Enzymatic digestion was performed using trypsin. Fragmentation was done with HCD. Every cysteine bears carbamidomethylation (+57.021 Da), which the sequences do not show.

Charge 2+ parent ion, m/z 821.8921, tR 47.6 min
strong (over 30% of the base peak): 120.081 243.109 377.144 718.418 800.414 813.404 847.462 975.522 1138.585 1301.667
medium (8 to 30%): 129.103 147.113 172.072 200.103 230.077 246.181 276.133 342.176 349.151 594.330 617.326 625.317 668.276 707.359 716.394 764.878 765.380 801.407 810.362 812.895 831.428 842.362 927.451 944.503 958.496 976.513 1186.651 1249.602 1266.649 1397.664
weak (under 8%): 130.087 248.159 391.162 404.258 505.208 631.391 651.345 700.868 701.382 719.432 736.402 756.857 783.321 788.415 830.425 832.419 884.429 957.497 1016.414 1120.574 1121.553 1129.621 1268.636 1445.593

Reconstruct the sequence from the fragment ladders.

Precursor m/z 821.8921 at 2+ works out to 1641.770 Da neutral mass.

In the y series, reading runs from the C-terminus and begins at water plus a proton (19.018):
y1 147.113: +128.095 = K
y2 248.159: +101.046 = T
y3 404.258: +156.099 = R
y5 631.391: +227.133 = a gap that fits A + R, or L/I + N, or Q + V (order open)
y6 718.418: +87.027 = S
y7 847.462: +129.044 = E
y8 975.522: +128.060 = Q
y9 1138.585: +163.063 = Y
y10 1266.649: +128.064 = Q
From: last y ion; to: whole peptide (MH+); difference: 376.13 = a gap, left open

b-ion series, N-terminus onward, starting at 1.007 (a proton):
b2 230.077: +229.070 = a gap that fits D + N (order open)
b3 377.144: +147.067 = F
b4 505.208: +128.064 = Q
b5 668.276: +163.068 = Y

These singly charged ions give only part of the sequence: {229.070}FQYQES{227.133}RTK.

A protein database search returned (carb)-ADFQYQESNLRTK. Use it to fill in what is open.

The gap of 229.070 is (carb)-AD, calculated 229.070.
The gap of 227.133 is NL, calculated 227.127.
Calculated mass 1641.775 Da; observed 1641.770 Da.

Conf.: 0.99
Assignments: 120.081: immonium F, 129.103: y1-H2O, 130.087: y1-NH3, 147.113: y1, 230.077: b2, 248.159: y2, 276.133: internal FQ, 349.151: a3, 377.144: b3, 391.162: internal DFQ, 404.258: y3, 505.208: b4, 625.317: y10-NH3²⁺, 631.391: y5, 668.276: b5, 701.382: y6-NH3, 707.359: y11²⁺, 718.418: y6, 764.878: y12²⁺, 765.380: y12²⁺ 13C, 812.895: p-H2O²⁺, 830.425: y7-NH3, 847.462: y7, 957.497: y8-H2O, 958.496: y8-NH3, 975.522: y8, 1120.574: y9-H2O, 1121.553: y9-NH3, 1138.585: y9, 1249.602: y10-NH3, 1266.649: y10